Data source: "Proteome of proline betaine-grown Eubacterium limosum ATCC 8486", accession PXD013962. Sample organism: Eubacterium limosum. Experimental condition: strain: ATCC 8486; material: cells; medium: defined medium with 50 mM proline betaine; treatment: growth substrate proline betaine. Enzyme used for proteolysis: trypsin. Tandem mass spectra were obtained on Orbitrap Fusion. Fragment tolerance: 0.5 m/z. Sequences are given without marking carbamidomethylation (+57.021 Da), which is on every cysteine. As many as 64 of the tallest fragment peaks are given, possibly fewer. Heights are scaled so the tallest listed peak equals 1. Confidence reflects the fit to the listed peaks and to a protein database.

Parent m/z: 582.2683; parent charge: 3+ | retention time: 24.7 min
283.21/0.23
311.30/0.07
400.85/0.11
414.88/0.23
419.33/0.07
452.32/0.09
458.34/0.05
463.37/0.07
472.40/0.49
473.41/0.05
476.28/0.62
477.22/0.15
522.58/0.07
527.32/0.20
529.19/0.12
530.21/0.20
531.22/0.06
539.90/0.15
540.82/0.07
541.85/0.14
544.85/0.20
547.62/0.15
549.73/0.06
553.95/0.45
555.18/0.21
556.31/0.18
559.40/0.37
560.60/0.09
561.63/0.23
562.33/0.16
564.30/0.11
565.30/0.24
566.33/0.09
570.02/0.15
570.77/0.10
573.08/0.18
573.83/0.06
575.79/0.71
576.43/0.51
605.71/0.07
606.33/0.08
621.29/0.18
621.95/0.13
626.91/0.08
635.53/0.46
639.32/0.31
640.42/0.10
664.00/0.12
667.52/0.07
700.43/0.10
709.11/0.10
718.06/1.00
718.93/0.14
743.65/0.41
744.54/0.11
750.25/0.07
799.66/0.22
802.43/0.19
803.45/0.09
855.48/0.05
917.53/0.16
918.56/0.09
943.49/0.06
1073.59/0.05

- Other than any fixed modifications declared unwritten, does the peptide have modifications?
  No, there is none to report.

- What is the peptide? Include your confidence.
  1. FYSHHGVDYYGIMR (confident, 99%)

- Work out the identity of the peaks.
  419.33 is y3; 476.28 is y4; 639.32 is y5; 802.43 is y6; 917.53 is y7; 1073.59 is y9; 605.71 is y10++; 718.06 is y12++; 799.66 is y13++; 311.30 is b2; 414.88 is b7++; 943.49 is b8; 472.40 is b8++; 553.95 is b9++; 635.53 is b10++; 664.00 is b11++; 458.34 is y4-H2O; 621.29 is y5-H2O; 463.37 is b8-H2O++; 544.85 is b9-H2O++; 283.21 is a2; 576.43 is p-H2O+++; 477.22 is y4 M+1; 640.42 is y5 M+1; 803.45 is y6 M+1; 918.56 is y7 M+1